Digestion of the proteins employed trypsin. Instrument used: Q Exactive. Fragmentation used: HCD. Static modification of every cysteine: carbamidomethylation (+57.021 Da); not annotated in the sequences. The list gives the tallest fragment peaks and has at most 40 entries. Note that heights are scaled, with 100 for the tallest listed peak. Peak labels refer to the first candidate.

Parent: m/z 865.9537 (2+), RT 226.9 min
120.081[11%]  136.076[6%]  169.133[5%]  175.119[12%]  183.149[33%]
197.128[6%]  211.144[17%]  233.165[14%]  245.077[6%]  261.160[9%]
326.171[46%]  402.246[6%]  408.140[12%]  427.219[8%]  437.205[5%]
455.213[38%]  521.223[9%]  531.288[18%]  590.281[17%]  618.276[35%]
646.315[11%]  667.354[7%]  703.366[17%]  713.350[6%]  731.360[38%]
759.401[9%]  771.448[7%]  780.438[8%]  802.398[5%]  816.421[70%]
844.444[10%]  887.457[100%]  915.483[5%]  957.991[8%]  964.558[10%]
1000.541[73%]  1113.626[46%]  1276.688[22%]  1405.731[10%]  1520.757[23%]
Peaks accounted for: y1 +R at 175.119, y3 +IN at 402.246, y4 +E at 531.288, y5 +D at 646.315, y6 +L at 759.401, y7 +G at 816.421, y8 +A at 887.457, y9 +I at 1000.541, y10 +L at 1113.626, y11 +Y at 1276.688, y12 +E at 1405.731, y12 2+ at 703.366, y13 +D at 1520.757, b2 +PL at 211.144, b3 +D at 326.171, b4 +E at 455.213, b5 +Y at 618.276, b6 +L at 731.360, b7 +I at 844.444, b8 +A at 915.483, b4-H2O at 437.205, b6-H2O at 713.350, a2 at 183.149, a4 at 427.219, a5 at 590.281, internal DE at 245.077, internal DEY at 408.140, internal LDEY at 521.223, Y immonium at 136.076
Putative peptide: PLDEYLIAGLDEINR
Reliability: almost certain, 99%
PTMs: none
Mass error: +2.4 ppm
Explained intensity: 89%
Precursor neutral mass: 1729.893 Da
Specificity: one end was not made by the enzyme
Order not fixed by the main ion series: P1-L2, I13-N14